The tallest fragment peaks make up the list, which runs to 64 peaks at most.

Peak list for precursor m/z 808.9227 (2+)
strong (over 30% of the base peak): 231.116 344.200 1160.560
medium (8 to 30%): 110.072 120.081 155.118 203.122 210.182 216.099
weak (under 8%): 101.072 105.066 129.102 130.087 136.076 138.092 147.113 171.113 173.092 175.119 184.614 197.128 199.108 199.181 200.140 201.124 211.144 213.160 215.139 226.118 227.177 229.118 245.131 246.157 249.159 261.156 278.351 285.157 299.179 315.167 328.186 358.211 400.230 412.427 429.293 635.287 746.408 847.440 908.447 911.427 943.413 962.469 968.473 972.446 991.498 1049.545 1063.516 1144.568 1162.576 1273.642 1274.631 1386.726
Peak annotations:
- PT-CO internal, 171.113
- y1, 175.119
- PT internal, 199.108
- II-CO internal, 199.181
- EV-CO internal, 201.124
- a2, 203.122
- IP internal, 211.144
- II internal, 227.177
- EV internal, 229.118
- b2, 231.116
- MI internal, 245.131
- y2, 246.157
- b3, 344.200
- y7, 847.440
- y8, 962.469
- y9, 1063.516
- y10, 1160.560
- y11, 1273.642
- y12, 1386.726
Best match: VMIIPTDEEVMIAR [confident, 99%]
PTMs: none; Calculated mass: 1615.8314 Da; Error: -0.3 ppm; Explained intensity: 64%; Species: Bacillus subtilis; Observed mass: 1615.831 Da

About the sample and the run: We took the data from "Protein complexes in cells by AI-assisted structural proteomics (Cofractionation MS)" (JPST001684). The material is from Bacillus subtilis subsp. subtilis str. 168. The sample: strain: 168. Digest: trypsin. The instrument in this experiment was Q Exactive.